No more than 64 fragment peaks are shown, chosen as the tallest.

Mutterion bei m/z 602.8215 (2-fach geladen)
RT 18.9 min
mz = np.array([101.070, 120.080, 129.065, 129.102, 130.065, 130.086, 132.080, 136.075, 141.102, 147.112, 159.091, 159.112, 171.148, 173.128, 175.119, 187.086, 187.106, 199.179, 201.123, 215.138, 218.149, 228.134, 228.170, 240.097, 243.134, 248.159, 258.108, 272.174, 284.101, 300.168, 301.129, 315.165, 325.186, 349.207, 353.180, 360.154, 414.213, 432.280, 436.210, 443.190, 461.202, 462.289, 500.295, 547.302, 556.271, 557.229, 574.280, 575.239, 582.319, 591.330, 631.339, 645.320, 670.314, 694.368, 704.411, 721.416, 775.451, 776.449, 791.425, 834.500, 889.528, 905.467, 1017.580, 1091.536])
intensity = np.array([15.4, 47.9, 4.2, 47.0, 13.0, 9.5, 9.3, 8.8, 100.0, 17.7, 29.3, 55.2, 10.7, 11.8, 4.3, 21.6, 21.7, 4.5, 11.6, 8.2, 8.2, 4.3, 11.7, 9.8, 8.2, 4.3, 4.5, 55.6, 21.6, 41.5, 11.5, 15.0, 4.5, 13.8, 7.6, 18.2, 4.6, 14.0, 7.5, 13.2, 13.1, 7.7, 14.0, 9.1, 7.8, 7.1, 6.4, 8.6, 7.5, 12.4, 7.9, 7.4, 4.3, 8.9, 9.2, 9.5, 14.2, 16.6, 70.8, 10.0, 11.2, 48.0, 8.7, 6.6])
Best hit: IWNPFDTIAK
Match confidence: high
Mods: none
Calculated mass: 1203.6288 Da
Precursor mass error: -0.3 ppm
Bonds covered: 8 of 9
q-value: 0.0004
Protein: WD40 repeat-containing protein (DDB_G0293070, Q54CB5)
Residues: 1676-1685
Species: Dictyostelium discoideum
Measured neutral mass: 1203.628 Da
Interpreted peaks:
immonium F	120.080
y1-H2O	129.102
y1-NH3	130.086
y1	147.112
immonium W	159.091
y2-NH3	201.123
y2	218.149
a2	272.174
b2	300.168
internal PFD	360.154
b3	414.213
y4	432.280
internal PFDT	461.202
y5	547.302
internal PFDTI	574.280
internal PFDTIA	645.320
y6	694.368
y7	791.425
y8	905.467
y9	1091.536
Probable co-eluting peptide: SVQLAIEITTK [z=2] - b2 187.106, y2 248.159, b3 315.165, y3 349.207, y4 462.289, y5 591.330, y6 704.411, y7 775.451

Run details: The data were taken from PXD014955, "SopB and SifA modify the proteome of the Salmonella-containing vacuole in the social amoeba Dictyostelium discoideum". The study's record names Dictyostelium discoideum and Salmonella enterica subsp. enterica serovar Typhimurium str. 14028S. Conditions of this sample: fraction: gel slice 3. Protease for the digest: trypsin. MS/MS on Q Exactive, fragmentation by HCD.